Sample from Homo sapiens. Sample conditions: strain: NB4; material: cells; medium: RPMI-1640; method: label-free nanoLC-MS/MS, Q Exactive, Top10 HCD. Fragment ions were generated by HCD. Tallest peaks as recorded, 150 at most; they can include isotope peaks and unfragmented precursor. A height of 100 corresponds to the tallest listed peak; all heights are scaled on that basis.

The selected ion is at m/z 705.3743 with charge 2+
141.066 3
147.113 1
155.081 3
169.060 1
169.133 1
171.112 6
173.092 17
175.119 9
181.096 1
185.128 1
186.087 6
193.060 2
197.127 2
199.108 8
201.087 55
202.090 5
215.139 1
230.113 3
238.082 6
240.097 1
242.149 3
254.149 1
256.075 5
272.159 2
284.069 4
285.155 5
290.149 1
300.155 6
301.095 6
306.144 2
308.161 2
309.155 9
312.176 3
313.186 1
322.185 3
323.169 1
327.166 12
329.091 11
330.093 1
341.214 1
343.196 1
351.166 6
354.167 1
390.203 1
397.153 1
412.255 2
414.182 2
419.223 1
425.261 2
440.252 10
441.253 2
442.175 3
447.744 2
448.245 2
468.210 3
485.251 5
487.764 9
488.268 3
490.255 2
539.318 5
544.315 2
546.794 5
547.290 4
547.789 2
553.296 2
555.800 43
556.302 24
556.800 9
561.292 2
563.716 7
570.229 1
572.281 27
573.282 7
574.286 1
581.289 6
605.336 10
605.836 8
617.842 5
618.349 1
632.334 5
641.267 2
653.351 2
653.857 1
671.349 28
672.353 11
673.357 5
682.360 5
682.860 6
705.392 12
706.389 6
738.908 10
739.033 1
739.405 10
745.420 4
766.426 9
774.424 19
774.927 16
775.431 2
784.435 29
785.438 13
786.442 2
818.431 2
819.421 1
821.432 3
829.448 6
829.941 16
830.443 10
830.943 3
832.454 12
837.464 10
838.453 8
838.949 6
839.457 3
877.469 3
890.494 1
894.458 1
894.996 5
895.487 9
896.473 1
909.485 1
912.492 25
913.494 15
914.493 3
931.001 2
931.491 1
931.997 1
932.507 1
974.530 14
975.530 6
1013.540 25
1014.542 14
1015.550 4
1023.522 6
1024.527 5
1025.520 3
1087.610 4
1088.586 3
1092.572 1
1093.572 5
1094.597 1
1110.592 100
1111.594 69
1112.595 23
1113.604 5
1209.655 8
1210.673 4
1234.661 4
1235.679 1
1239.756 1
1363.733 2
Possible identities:
* AEVPTQLVSYFR (99%)
Formula: C65H100N16O19; Calculated mass: 1408.7351 Da; Share of listed intensity explained: 64%; Bonds covered: 10 of 11; Protein's organism: Homo sapiens; Neutral mass: 1408.734 Da
Identified fragments: 169.133 -> internal VP-28; 171.112 -> internal PT-28; 173.092 -> a2; 175.119 -> y1; 181.096 -> internal PT-18; 197.127 -> internal VP; 199.108 -> internal PT; 201.087 -> b2; 202.090 -> b2 M+1; 230.113 -> internal TQ; 242.149 -> internal QL; 272.159 -> a3; 300.155 -> b3; 309.155 -> internal PTQ-18; 322.185 -> y2; 327.166 -> internal PTQ; 343.196 -> internal TQL; 440.252 -> internal PTQL; 441.253 -> internal PTQL M+1; 447.744 -> y7-18^2; 485.251 -> y3; 539.318 -> internal PTQLV; 546.794 -> y9-18^2; 547.290 -> y9-18^2 M+1; 547.789 -> y9-18^2 M+2; 555.800 -> y9^2; 556.302 -> y9^2 M+1; 556.800 -> y9^2 M+2; 572.281 -> y4; 573.282 -> y4 M+1; 574.286 -> y4 M+2; 605.336 -> y10^2; 605.836 -> y10^2 M+1; 671.349 -> y5; 672.353 -> y5 M+1; 673.357 -> y5 M+2; 766.426 -> y6-18; 784.435 -> y6; 785.438 -> y6 M+1; 786.442 -> y6 M+2; 821.432 -> b8-17; 912.492 -> y7; 913.494 -> y7 M+1; 914.493 -> y7 M+2; 1013.540 -> y8; 1014.542 -> y8 M+1; 1015.550 -> y8 M+2; 1092.572 -> y9-18; 1093.572 -> y9-17; 1110.592 -> y9; 1111.594 -> y9 M+1; 1112.595 -> y9 M+2; 1113.604 -> y9 M+3; 1209.655 -> y10